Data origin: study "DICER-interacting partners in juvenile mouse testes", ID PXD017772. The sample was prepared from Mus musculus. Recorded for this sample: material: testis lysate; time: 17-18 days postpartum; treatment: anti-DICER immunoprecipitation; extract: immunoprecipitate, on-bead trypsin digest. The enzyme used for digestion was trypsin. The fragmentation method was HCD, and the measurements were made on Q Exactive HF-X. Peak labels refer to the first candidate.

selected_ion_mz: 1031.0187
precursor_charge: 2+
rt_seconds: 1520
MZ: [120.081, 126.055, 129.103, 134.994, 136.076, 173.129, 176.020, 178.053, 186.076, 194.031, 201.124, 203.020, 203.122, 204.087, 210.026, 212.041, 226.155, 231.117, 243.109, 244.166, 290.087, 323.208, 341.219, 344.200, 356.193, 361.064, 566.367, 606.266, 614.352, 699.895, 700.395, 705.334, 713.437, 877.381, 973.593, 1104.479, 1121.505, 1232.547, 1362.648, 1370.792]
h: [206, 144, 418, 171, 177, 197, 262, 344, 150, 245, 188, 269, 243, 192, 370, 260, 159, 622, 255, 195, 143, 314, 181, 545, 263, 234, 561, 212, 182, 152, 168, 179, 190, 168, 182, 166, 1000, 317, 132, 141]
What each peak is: 606.27 y5, 705.33 y6, 877.38 y8, 1121.51 y10, 1362.65 y12, 231.12 b2, 344.20 b3, 129.10 y1-H2O, 201.12 y2-NH3, 1104.48 y10-NH3, 1232.55 y11-NH3, 203.12 a2, 341.22 internal IIN, 356.19 internal INQ, 120.08 imm(F)
Best hit: MVIINQLQPFGDVC[+57.0215]NNAK
Chance of being right: 90%
PTMs: carbamidomethylation on C14; Molecular formula: C89H145N25O27S2; Precursor mass error: +2.2 ppm; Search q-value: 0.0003; Observed mass: 2060.023 Da; Stretches of unproven order: M1-V2, I4-Q6, L7-Q8, P9-F10, G11-D12, C14-K18